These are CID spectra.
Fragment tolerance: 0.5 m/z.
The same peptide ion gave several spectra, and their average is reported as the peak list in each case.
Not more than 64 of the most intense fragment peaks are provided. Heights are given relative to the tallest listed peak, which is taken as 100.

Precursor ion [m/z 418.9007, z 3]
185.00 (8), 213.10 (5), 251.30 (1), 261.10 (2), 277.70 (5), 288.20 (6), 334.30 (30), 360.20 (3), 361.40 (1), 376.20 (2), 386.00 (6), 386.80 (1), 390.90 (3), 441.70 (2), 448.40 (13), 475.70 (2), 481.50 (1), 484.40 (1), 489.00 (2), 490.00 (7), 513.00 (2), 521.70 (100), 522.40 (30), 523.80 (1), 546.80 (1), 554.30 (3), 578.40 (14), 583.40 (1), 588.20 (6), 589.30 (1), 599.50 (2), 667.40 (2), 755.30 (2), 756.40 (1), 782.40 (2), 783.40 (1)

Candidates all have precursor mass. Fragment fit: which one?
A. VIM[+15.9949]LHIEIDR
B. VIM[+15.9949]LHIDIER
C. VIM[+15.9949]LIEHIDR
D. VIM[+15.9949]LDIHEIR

Answer D: VIM[+15.9949]LDIHEIR.

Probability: 99%
Peak assignments:
- y2, 288.20
- y4, 554.30
- y4++, 277.70
- y5, 667.40
- y5++, 334.30
- y6, 782.40
- y7++, 448.40
- y8++, 521.70
- y9++, 578.40
- b2, 213.10
- b3, 360.20
- b5, 588.20
- b3 isotope, 361.40
- b5 isotope, 589.30
- y6 isotope, 783.40